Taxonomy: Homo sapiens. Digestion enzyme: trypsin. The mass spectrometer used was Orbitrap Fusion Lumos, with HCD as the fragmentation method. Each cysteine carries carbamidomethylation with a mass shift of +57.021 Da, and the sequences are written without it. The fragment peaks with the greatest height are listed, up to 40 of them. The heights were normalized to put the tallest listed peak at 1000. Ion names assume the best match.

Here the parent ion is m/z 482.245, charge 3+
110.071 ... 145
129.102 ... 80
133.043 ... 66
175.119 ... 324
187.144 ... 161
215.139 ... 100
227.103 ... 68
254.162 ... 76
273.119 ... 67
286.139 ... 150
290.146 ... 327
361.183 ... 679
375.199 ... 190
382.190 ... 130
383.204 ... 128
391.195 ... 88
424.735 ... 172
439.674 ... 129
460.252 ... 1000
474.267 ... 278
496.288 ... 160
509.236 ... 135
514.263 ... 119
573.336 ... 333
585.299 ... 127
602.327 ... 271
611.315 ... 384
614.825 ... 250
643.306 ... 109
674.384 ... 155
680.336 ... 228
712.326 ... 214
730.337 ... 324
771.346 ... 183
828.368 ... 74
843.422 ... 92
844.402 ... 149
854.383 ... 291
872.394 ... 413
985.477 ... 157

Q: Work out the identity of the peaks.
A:
- 175.119: y1
- 290.146: y2
- 361.183: y3
- 460.252: y4
- 573.336: y5
- 674.384: y6
- 254.162: b2
- 383.204: b3
- 496.288: b4
- 611.315: b5
- 771.346: b6
- 872.394: b7
- 985.477: b8
- 273.119: y2-NH3
- 854.383: b7-H2O
- 844.402: a7
- 187.144: int. TL-CO
- 215.139: int. TL
- 227.103: int. PE
- 286.139: int. VAN(deam)
- 133.043: Imm-C(cam)

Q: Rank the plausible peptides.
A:
  RPEIDCTLVAN(deam)R	99%

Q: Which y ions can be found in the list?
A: y1, y2, y3, y4, y5 and y6.

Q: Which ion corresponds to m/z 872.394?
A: The peak at m/z 872.394 is b7: the first 7 residues (RPEIDCT), charge 1+.

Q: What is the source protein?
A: 2-phosphoxylose phosphatase 1 (PXYLP1, Q8TE99), residues 111 to 122.